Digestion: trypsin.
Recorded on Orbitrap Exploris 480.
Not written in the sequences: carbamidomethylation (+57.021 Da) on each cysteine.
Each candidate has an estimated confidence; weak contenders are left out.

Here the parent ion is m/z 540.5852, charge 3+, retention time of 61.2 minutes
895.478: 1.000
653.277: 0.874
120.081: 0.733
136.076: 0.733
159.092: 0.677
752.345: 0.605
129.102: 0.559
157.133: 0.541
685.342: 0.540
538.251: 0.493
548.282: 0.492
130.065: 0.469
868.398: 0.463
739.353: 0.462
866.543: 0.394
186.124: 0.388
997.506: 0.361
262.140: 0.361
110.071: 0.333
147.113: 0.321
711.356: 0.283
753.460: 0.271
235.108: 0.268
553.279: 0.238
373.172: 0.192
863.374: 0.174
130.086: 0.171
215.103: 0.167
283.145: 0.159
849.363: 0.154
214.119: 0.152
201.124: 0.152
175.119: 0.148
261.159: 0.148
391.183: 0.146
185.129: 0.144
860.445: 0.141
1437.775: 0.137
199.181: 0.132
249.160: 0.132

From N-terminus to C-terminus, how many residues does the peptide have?
13 residues long.

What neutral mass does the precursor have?
1618.734 Da, obtained as 3 × (m/z − 1.00728).

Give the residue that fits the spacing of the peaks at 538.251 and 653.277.
That is a gap of 115.026, so it matches aspartate (D) (residue mass 115.027).

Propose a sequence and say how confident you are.
KYFGGWEVDFEDK
Probability correct: 0.99

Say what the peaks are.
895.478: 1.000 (none)
653.277: 0.874 (y5)
120.081: 0.733 (imm F)
136.076: 0.733 (imm Y)
159.092: 0.677 (imm W)
752.345: 0.605 (y6)
129.102: 0.559 (y1-H2O)
157.133: 0.541 (none)
685.342: 0.540 (none)
538.251: 0.493 (y4)
548.282: 0.492 (none)
130.065: 0.469 (none)
868.398: 0.463 (b7)
739.353: 0.462 (b6)
866.543: 0.394 (none)
186.124: 0.388 (none)
997.506: 0.361 (none)
262.140: 0.361 (y2)
110.071: 0.333 (none)
147.113: 0.321 (y1)
711.356: 0.283 (a6)
753.460: 0.271 (none)
235.108: 0.268 (none)
553.279: 0.238 (b5)
373.172: 0.192 (y3-H2O)
863.374: 0.174 (y7-H2O)
130.086: 0.171 (y1-NH3)
215.103: 0.167 (internal-VD)
283.145: 0.159 (none)
849.363: 0.154 (none)
214.119: 0.152 (none)
201.124: 0.152 (none)
175.119: 0.148 (none)
261.159: 0.148 (none)
391.183: 0.146 (y3)
185.129: 0.144 (none)
860.445: 0.141 (none)
1437.775: 0.137 (none)
199.181: 0.132 (none)
249.160: 0.132 (none)

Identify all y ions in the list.
y1, y2, y3, y4, y5 and y6.

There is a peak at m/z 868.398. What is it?
m/z 868.398 represents b7, namely the first 7 residues (KYFGGWE), charge 1+.

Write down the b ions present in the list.
b5, b6 and b7.

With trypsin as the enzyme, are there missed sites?
1 altogether: after K1.